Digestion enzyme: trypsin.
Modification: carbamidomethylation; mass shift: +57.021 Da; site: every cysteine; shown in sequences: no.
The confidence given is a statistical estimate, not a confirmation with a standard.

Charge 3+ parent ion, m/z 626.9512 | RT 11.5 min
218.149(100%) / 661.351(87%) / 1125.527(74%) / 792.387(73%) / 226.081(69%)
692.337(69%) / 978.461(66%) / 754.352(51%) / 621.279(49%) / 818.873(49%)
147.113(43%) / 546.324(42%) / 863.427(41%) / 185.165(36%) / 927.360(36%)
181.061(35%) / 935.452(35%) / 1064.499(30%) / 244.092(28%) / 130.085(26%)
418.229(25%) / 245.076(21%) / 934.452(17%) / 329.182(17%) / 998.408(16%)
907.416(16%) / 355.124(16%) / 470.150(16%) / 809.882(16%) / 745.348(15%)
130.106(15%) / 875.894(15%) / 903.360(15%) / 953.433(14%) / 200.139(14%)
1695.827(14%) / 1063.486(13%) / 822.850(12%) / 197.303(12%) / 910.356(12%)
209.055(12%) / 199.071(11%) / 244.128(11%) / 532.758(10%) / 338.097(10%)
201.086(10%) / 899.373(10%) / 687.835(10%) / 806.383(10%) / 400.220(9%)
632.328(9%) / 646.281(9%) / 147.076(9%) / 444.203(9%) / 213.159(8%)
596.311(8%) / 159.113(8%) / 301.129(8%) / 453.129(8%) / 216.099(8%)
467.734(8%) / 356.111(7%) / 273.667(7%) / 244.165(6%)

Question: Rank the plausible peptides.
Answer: ENEDEAKEAAMDKAEAK (0.99)

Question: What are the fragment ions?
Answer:
147.113	y1
218.149	y2
418.229	y4
546.324	y5
273.667	y5 2+
661.351	y6
792.387	y7
863.427	y8
934.452	y9
467.734	y9 2+
596.311	y11 2+
244.092	b2
130.085	y1-NH3
200.139	y2-H2O
329.182	y3-H2O
400.220	y4-H2O
687.835	y13-NH3 2+
745.348	y14-NH3 2+
226.081	b2-H2O
355.124	b3-H2O
356.111	b3-NH3
470.150	b4-H2O
927.360	b8-H2O
998.408	b9-H2O
216.099	a2
621.279	precursor-NH3 3+
201.086	int EA
244.128	int DK
245.076	int ED

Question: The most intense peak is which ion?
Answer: m/z 218.149 is labelled y2, which refers to the last 2 residues (AK), charge 1+.

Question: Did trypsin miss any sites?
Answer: Missed cleavage count: 2; located after K7 and K13.